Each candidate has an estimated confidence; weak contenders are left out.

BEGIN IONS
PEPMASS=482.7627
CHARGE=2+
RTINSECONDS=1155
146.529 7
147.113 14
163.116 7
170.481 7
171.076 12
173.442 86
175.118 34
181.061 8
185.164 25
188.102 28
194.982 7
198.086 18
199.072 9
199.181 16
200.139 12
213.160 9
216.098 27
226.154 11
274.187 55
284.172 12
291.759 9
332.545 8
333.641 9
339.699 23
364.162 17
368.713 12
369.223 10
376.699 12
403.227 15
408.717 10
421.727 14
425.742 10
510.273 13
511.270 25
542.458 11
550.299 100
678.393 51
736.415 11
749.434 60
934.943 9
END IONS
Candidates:
1. NTAKFEVR, probability 0.99
Molecular formula: C42H69N13O13 | Precursor error: -3.0 ppm | Backbone bonds with an ion: 7 of 7 | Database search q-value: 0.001 | Protein match: 4fe-4s binding domain protein (CD630_07060, Q189Q2) | Observed mass: 963.511 Da
Peak assignments: y4 (550.30), y6 (749.43), y2 (274.19), y5 (678.39), y1 (175.12), a2 (188.10), b2 (216.10), y5^2 (339.70), b2-H2O (198.09), y3 (403.23), internal-AK (200.14), y7^2 (425.74), b2-NH3 (199.07)

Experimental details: Species: Clostridioides difficile 630. Sample details: strain: 630; material: cell lysate; extract: RNA-bait pull-down eluate (streptavidin beads). The peptides result from digestion with trypsin. Instrument and fragmentation method: Orbitrap Fusion, HCD.